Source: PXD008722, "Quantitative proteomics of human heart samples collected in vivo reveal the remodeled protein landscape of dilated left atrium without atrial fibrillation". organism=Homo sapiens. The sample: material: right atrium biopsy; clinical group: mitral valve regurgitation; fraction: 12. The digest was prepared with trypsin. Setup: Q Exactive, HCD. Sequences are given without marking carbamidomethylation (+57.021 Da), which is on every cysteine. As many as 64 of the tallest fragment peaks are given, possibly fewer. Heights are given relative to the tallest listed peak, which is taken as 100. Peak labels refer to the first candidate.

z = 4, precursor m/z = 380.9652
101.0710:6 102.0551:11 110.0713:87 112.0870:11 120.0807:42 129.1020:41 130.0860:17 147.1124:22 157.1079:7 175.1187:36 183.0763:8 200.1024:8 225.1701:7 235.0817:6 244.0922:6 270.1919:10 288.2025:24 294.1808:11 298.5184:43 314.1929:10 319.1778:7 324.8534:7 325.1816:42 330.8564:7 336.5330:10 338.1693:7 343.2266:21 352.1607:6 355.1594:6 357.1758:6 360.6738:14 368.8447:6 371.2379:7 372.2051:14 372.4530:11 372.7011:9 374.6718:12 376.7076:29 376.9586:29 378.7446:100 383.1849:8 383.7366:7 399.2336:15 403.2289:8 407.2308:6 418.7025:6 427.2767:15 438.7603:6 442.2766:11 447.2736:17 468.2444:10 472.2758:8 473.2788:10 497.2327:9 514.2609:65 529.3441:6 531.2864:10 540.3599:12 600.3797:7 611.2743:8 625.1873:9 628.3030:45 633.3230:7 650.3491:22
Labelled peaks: 175.1187: y1 | 343.2266: y5²⁺ | 378.7446: y6²⁺ | 447.2736: y7²⁺ | 298.5184: y7³⁺ | 336.5330: y8³⁺ | 270.1919: b2 | 399.2336: b3 | 514.2609: b4 | 628.3030: b5 | 383.1849: b6²⁺ | 418.7025: b7²⁺ | 157.1079: y1-H2O | 314.1929: y2-NH3 | 427.2767: y3-NH3 | 540.3599: y4-NH3 | 438.7603: y7-NH3²⁺ | 497.2327: b4-NH3 | 611.2743: b5-NH3 | 374.6718: b6-NH3²⁺ | 371.2379: a3 | 376.7076: parent-NH3⁴⁺ | 200.1024: int. AQ | 101.0710: immonium Q | 102.0551: immonium E | 110.0713: immonium H | 112.0870: immonium R-NH3 | 376.9586: parent-NH3⁴⁺ iso1
Peptide call: RLEN(deam)NHAQLLRR, moderate; else RLENN(deam)HAQLLRR, very weak
From protein: Caveolae-associated protein 2 (CAVIN2, O95810); Location: 141-152